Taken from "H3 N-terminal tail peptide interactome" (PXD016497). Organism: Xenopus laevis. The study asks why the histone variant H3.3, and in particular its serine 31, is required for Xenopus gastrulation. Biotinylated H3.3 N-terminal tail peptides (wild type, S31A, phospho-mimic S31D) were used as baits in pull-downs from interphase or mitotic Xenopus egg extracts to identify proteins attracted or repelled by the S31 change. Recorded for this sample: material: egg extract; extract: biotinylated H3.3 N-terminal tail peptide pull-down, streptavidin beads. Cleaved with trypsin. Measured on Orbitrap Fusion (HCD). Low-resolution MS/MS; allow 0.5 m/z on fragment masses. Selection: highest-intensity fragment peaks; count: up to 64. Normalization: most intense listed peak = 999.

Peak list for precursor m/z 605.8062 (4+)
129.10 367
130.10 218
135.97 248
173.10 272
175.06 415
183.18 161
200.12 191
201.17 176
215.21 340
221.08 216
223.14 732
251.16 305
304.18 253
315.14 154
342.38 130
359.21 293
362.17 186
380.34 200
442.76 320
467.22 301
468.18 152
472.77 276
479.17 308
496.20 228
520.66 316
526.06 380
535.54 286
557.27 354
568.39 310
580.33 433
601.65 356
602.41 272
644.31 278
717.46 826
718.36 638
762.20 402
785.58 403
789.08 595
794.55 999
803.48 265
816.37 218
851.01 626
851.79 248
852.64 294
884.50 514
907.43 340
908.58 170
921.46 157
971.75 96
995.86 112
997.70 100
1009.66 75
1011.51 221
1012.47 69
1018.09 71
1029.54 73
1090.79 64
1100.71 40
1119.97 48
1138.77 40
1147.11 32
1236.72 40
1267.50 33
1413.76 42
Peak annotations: none made
Top candidate: unknown
Precursor neutral mass: 2419.196 Da